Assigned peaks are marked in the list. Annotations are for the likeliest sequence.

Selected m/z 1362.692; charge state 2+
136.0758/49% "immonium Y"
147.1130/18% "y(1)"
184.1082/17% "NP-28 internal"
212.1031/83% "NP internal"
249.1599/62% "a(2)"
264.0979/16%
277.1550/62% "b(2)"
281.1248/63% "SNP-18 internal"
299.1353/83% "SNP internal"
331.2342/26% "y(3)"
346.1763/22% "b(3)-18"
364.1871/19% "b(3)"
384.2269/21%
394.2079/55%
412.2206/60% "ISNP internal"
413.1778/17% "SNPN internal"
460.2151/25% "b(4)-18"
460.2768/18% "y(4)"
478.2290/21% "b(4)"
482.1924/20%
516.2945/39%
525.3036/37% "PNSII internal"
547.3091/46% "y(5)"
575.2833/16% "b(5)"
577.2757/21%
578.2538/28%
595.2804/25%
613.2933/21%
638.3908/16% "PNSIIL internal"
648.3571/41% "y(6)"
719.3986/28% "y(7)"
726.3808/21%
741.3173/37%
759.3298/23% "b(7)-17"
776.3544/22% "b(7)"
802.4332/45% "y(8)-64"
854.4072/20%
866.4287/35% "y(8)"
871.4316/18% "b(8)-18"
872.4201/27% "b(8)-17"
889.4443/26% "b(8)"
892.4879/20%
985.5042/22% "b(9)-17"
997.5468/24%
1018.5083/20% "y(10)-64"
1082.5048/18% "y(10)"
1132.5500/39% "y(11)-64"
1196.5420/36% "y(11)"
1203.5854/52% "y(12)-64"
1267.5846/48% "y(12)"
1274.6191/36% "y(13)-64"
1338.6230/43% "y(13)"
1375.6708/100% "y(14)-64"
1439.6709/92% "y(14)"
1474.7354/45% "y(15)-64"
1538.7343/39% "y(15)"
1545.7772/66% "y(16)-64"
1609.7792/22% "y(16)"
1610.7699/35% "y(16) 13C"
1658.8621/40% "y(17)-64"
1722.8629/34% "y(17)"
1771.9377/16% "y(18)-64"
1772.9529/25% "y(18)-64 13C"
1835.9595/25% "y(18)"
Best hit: YISNPNSIILAVTAANTDM(+15.99)ATSEAIK (confident, 99%)
Molecular formula: C117H194N30O42S | Calculated mass: 2723.3688 Da | Share of listed intensity explained: 84% | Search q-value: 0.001 | Measured neutral mass: 2723.369 Da | Order not shown by the fragments: Y1-I2, N6-S7, T17-D18, A24-I25

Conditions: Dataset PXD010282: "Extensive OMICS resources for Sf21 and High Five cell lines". Organisms in this study: Spodoptera frugiperda and Trichoplusia ni. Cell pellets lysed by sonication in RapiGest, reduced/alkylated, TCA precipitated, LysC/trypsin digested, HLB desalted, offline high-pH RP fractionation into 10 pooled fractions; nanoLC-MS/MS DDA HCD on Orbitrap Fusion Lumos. Sample details: strain: Sf21; material: cells; extract: tryptic peptides, high pH reversed-phase prefractionated; method: MaxQuant Andromeda peak list, HCD FTMS. Digestion enzyme: trypsin. Charge deconvolution was applied to those fragments whose charge was readable.